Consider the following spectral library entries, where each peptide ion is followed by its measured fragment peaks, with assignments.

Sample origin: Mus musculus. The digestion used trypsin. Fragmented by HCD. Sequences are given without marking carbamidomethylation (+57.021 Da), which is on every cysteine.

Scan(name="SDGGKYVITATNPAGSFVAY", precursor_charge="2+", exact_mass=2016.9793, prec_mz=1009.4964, moz=[110.072, 120.081, 126.055, 129.102, 135.122, 136.076, 138.055, 141.102, 143.118, 153.133, 155.081, 168.065, 169.097, 171.113, 173.092, 175.119, 178.053, 182.081, 186.076, 186.124, 195.087, 197.128, 204.086, 212.103, 216.098, 219.149, 226.118, 235.107, 247.144, 252.201, 253.118, 256.129, 274.119, 285.156, 292.129, 295.140, 305.557, 305.579, 313.150, 391.196, 427.193, 432.224, 442.207, 445.204, 460.218, 462.236, 531.293, 538.273, 541.277, 559.288, 590.256, 595.293, 608.266, 630.326, 707.335, 711.846, 811.397, 820.420, 885.373, 921.464, 992.506, 1093.551, 1189.584, 1207.595], height=[162, 999, 426, 534, 499, 616, 345, 190, 196, 240, 168, 219, 220, 426, 182, 218, 312, 428, 238, 192, 532, 233, 559, 211, 243, 388, 567, 188, 277, 288, 438, 164, 246, 169, 167, 872, 279, 340, 451, 214, 174, 202, 348, 238, 305, 176, 239, 232, 191, 344, 172, 289, 398, 306, 710, 192, 405, 823, 315, 336, 243, 191, 259, 626], annotation=["", "Imm-F", "", "", "", "Imm-Y", "", "", "", "", "", "", "", "", "", "", "", "y1+", "", "", "", "", "", "", "internal AGS", "", "internal PAG", "y2-H2O+", "", "", "y2+", "", "internal GSF-H2O", "", "internal GSF", "internal TNP-H2O", "", "", "internal TNP", "internal GSFV", "b5-H2O+", "", "", "b5+", "internal PAGSF", "", "", "b11-H2O++", "", "internal PAGSFV", "b6-H2O+", "b12-H2O++", "b6+", "", "b7+", "", "y8+", "b8+", "", "b9+", "b10+", "b11+", "b12-H2O+", "b12+"])
Estimated probability: 99%

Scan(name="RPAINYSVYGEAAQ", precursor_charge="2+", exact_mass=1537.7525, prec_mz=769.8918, moz=[101.071, 102.056, 104.053, 110.072, 120.081, 129.102, 130.050, 130.065, 135.123, 136.076, 143.082, 147.076, 147.113, 158.093, 169.134, 171.077, 173.129, 175.119, 186.087, 187.071, 201.087, 201.123, 218.114, 221.092, 228.134, 244.093, 246.155, 258.108, 269.124, 272.123, 278.153, 289.151, 303.214, 305.577, 316.196, 329.146, 350.134, 421.143, 421.175, 427.227, 442.243, 534.229, 551.257, 561.292, 562.810, 714.356, 802.422, 815.406, 873.495, 901.490, 928.490, 1036.560, 1064.553, 1086.491, 1121.573, 1124.609, 1214.587, 1222.628, 1250.618, 1293.663, 1321.655, 1364.699, 1392.700, 1393.689], height=[96, 120, 73, 92, 71, 231, 466, 132, 352, 670, 71, 999, 92, 93, 72, 101, 137, 97, 134, 169, 200, 70, 479, 106, 360, 115, 142, 178, 153, 71, 72, 73, 150, 114, 129, 67, 145, 90, 92, 67, 105, 91, 71, 127, 84, 68, 77, 89, 169, 480, 78, 70, 175, 99, 110, 270, 69, 81, 233, 87, 123, 120, 90, 116], annotation=["Imm-Q", "Imm-E", "", "", "", "", "y1-NH3+", "", "", "Imm-Y", "internal AA", "y1+", "", "", "", "", "", "", "", "internal GE", "y2-NH3+", "", "y2+", "internal YG", "internal IN", "", "", "internal GEA", "", "y3-NH3+", "", "y3+", "", "", "", "internal GEAA", "internal YGE", "", "internal YGEA", "", "b8-H2O++", "", "", "b10++", "", "", "b7+", "", "a8+", "b8+", "", "a9+", "b9+", "", "b10+", "", "", "a11+", "b11+", "a12+", "b12+", "a13+", "b13+", ""])
Estimated probability: 90%